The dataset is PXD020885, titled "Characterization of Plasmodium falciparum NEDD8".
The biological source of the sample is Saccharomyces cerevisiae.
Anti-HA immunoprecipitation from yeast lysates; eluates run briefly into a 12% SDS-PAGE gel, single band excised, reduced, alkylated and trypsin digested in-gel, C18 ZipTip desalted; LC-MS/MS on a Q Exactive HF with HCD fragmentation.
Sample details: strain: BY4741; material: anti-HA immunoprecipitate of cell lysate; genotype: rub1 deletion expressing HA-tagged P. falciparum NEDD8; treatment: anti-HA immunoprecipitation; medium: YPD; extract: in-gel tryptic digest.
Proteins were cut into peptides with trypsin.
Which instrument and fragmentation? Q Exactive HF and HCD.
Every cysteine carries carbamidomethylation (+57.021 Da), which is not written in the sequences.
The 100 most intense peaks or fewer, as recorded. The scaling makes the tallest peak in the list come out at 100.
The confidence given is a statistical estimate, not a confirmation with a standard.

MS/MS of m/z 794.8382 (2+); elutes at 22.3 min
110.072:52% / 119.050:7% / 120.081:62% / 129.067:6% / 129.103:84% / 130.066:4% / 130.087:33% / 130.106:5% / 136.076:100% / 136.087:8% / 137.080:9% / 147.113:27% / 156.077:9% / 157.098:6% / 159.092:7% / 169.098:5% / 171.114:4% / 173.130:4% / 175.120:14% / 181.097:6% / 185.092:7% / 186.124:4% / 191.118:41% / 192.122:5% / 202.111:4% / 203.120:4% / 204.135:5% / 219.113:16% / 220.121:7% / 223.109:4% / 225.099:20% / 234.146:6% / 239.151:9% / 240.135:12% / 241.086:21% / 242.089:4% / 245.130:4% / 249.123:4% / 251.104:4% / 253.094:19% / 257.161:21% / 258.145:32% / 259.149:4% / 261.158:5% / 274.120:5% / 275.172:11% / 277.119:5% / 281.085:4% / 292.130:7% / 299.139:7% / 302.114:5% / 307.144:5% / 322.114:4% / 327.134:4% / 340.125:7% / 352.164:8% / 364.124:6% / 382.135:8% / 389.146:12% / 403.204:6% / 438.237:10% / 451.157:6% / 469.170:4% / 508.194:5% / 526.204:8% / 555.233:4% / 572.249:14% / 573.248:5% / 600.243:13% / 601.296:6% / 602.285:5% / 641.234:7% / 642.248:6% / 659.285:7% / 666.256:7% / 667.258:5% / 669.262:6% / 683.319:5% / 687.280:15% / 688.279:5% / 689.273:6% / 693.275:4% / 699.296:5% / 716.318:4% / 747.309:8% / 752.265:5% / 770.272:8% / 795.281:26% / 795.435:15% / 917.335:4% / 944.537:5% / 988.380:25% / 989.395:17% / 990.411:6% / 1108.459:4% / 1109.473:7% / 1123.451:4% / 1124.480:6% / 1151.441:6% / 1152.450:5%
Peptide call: AFEDHSWDYYQK
Estimated confidence: 0.99
Mass error: -0.7 ppm; Matched intensity: 68%; Cleavages seen: 8 of 11; Source protein: Trehalose synthase complex regulatory subunit TPS3 (TPS3, P38426); Position in protein: 412-423; Protein's organism: Saccharomyces cerevisiae; Neutral mass: 1587.662 Da; Residues whose order the peaks leave open: A1-F2, E3-H5
What each peak is: 110.072: imm. H; 120.081: imm. F; 129.103: y1-H2O; 130.087: y1-NH3; 130.106: y1-H2O isotope; 136.076: imm. Y; 137.080: imm. Y isotope; 147.113: y1; 159.092: imm. W; 191.118: a2; 192.122: a2 isotope; 219.113: b2; 225.099: internal-HS; 249.123: internal-FE-CO; 253.094: internal-DH; 257.161: y2-H2O; 258.145: y2-NH3; 259.149: y2-NH3 isotope; 274.120: internal-SW; 275.172: y2; 277.119: internal-FE; 292.130: internal-YQ; 299.139: internal-YY-CO; 302.114: internal-WD; 322.114: internal-DHS-H2O; 327.134: internal-YY; 340.125: internal-DHS; 364.124: internal-EDH-H2O; 382.135: internal-EDH; 389.146: internal-SWD; 438.237: y3; 469.170: internal-EDHS; 526.204: internal-DHSW; 555.233: y8-NH3²⁺; 572.249: a5; 573.248: a5 isotope; 600.243: b5; 601.296: y4; 669.262: b6-H2O; 687.280: b6; 688.279: b6 isotope; 699.296: y5-NH3; 716.318: y5; 988.380: b8; 1109.473: y8-NH3; 1123.451: a9; 1151.441: b9; 1152.450: b9 isotope